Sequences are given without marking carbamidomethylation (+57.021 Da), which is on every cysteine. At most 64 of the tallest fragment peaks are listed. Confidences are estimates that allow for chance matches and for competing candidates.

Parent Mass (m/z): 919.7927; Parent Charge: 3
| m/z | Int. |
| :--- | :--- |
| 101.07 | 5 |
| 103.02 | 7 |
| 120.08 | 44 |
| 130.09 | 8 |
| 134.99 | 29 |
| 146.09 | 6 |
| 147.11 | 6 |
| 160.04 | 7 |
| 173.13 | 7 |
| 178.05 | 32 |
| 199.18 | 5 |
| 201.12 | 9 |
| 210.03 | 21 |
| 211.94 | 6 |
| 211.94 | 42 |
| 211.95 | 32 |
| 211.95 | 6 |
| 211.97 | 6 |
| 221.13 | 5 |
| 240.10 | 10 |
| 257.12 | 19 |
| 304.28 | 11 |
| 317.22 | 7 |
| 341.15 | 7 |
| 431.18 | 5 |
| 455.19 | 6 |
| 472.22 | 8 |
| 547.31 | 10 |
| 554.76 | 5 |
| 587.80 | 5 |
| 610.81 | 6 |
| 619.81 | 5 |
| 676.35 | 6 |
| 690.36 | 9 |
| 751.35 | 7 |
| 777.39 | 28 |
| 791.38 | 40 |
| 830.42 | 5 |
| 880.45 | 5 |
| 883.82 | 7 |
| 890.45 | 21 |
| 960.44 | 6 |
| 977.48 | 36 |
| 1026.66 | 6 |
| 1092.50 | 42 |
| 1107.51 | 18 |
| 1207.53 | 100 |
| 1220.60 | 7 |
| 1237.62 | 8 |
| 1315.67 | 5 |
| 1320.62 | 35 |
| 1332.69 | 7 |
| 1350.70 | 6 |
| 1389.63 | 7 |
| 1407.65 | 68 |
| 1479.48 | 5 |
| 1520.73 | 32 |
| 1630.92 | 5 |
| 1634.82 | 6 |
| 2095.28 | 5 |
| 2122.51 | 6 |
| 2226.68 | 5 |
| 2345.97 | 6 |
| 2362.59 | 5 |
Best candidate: PVM[+15.9949]KTFKEFLLSLDDSVDETEAVK
Conf.: very likely, 90%
Modifications: oxidation on M3
Error: -9.7 ppm
Matched peaks:
* 147.11 = y1 +K
* 317.22 = y3 +AV
* 547.31 = y5 +TE
* 676.35 = y6 +E
* 791.38 = y7 +D
* 890.45 = y8 +V
* 977.48 = y9 +S
* 1092.50 = y10 +D
* 1207.53 = y11 +D
* 1320.62 = y12 +L
* 1407.65 = y13 +S
* 1520.73 = y14 +L
* 130.09 = y1-NH3
* 960.44 = y9-NH3
* 1389.63 = y13-H2O
* 173.13 = int(LS-CO)
* 201.12 = int(LS)
* 431.18 = int(SLDD)
* 120.08 = imm(F)

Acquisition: organism=Homo sapiens. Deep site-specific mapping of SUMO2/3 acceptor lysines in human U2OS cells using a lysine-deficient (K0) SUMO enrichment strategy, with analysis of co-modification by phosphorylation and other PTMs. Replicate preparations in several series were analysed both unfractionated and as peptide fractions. Experimental condition: strain: U2OS; material: cells; method: Q Exactive HF; fraction: F3. Which fragmentation method? HCD.